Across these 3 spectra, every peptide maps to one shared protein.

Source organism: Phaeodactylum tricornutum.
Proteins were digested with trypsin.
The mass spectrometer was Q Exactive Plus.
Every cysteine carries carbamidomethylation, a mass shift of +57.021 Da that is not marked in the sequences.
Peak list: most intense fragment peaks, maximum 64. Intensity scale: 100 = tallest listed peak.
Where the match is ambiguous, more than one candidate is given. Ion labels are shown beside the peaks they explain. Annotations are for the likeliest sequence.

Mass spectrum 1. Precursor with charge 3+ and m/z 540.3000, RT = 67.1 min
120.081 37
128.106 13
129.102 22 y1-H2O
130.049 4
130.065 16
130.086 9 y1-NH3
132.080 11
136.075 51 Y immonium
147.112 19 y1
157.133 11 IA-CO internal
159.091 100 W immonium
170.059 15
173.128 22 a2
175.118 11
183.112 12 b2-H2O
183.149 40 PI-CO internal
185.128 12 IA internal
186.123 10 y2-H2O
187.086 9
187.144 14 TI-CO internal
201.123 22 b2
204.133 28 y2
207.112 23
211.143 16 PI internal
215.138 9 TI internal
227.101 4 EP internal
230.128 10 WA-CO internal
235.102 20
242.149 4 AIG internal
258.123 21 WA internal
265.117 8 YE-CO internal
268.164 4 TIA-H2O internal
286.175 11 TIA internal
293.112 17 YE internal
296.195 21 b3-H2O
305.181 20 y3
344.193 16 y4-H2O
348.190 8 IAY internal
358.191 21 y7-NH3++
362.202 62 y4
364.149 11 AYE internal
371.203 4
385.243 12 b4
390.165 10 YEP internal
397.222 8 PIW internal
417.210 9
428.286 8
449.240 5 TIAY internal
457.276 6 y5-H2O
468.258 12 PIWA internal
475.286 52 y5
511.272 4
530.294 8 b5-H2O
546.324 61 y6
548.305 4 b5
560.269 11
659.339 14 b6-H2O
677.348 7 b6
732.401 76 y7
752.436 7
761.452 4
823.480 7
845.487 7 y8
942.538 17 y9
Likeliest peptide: VTIAYEPIWAIGTGK [confident]

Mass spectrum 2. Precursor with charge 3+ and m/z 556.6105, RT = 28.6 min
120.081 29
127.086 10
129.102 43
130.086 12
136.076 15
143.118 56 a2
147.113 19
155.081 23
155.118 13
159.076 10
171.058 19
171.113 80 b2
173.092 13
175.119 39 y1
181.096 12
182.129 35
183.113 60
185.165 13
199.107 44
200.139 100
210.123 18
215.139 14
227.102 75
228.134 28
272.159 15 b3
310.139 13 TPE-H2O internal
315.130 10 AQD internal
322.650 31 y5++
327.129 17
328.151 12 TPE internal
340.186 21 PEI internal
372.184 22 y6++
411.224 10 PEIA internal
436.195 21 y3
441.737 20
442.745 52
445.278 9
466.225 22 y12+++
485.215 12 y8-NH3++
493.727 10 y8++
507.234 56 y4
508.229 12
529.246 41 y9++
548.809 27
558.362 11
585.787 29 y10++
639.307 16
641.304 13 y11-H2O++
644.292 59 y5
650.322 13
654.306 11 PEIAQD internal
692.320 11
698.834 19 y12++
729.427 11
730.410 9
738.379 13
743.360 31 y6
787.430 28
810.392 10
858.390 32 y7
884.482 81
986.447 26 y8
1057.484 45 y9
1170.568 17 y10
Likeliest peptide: VATPEIAQDVHATCR [confident]

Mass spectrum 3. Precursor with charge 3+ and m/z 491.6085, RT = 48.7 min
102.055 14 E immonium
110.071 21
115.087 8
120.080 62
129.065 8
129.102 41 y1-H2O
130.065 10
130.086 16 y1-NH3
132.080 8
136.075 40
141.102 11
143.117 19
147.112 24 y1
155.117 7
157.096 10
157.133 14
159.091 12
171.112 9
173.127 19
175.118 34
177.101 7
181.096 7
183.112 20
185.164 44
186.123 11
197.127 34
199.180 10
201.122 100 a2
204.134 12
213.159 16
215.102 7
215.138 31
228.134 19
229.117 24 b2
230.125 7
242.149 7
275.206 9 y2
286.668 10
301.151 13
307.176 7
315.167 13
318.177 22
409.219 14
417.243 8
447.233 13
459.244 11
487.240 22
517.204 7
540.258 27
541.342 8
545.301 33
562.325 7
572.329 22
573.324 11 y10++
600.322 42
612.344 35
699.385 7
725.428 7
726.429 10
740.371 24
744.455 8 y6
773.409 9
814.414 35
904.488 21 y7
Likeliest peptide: DLVGAICEVQLKK [confident]

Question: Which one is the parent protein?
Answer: Triosephosphate isomerase (PHATRDRAFT_18228, B7FSQ0).

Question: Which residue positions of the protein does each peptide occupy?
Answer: DLVGAICEVQLKK (177-189), VTIAYEPIWAIGTGK (202-216), VATPEIAQDVHATCR (217-231).

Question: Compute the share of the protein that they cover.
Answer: Residues covered: 43; residues in the protein: 298; coverage: 14%.